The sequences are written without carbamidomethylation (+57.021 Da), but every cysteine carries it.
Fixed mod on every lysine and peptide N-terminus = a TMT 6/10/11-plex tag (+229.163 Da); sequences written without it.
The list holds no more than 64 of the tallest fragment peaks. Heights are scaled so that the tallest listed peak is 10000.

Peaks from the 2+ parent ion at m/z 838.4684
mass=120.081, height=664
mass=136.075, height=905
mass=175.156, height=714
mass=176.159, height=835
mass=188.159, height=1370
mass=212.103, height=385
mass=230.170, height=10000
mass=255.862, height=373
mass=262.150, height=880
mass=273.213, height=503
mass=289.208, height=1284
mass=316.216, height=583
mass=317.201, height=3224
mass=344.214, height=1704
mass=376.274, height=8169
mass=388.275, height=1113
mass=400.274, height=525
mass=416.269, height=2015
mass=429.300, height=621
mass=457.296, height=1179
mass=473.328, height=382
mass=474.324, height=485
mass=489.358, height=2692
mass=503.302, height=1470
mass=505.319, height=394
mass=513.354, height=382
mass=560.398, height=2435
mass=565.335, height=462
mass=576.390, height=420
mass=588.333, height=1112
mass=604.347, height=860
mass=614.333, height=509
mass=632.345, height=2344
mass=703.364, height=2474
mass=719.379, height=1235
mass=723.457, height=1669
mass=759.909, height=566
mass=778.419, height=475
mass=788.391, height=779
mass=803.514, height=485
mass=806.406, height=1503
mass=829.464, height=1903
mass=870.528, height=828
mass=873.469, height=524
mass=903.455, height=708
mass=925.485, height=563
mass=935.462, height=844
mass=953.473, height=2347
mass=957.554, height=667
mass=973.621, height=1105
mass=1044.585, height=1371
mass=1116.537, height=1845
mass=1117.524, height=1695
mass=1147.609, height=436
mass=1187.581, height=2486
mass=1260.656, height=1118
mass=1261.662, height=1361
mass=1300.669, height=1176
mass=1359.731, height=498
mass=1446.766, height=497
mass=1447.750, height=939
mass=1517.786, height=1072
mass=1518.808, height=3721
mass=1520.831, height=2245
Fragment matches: 376.274 is y1 +K, 489.358 is y2 +I, 560.398 is y3 +A, 723.457 is y4 +Y, 870.528 is y5 +F, 957.554 is y6 +S, 1044.585 is y7 +S, 1260.656 is y9 +SE, 1359.731 is y10 +V, 317.201 is b1 +S, 416.269 is b2 +V, 503.302 is b3 +S, 632.345 is b4 +E, 719.379 is b5 +S, 806.406 is b6 +S, 953.473 is b7 +F, 1116.537 is b8 +Y, 1187.581 is b9 +A, 1300.669 is b10 +I, 614.333 is b4-H2O, 788.391 is b6-H2O, 935.462 is b7-H2O, 289.208 is a1, 388.275 is a2, 604.347 is a4, 925.485 is a7, 829.464 is precursor-H2O²⁺, 120.081 is immonium F, 136.075 is immonium Y, 230.170 is intact tag, 1261.662 is y9 M+1
Candidate: SVSESSFYAIK, almost certain
Modifications: only the fixed ones; Formula: C71[13C]8H124N14[15N]2O23; Backbone bonds with an ion: 10 of 10; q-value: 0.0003; Protein match: Pre-mRNA-processing factor 39 (FAM179B, A0A3Q2U6Y4); Residues: 499-509; Taxon: Gallus gallus; Order not fixed by the main ion series: none

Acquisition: Species sampled: Gallus gallus. The study examines how reticuloendotheliosis virus infection changes the proteome of the chicken bursa of Fabricius over time. Uninfected control chickens were compared with chickens 7, 14, 21 and 28 days after intraperitoneal infection, three chickens per group, using TMT labelling with all groups pooled in each multiplexed set. Proteins were digested with trypsin. Setup: Q Exactive Plus, HCD.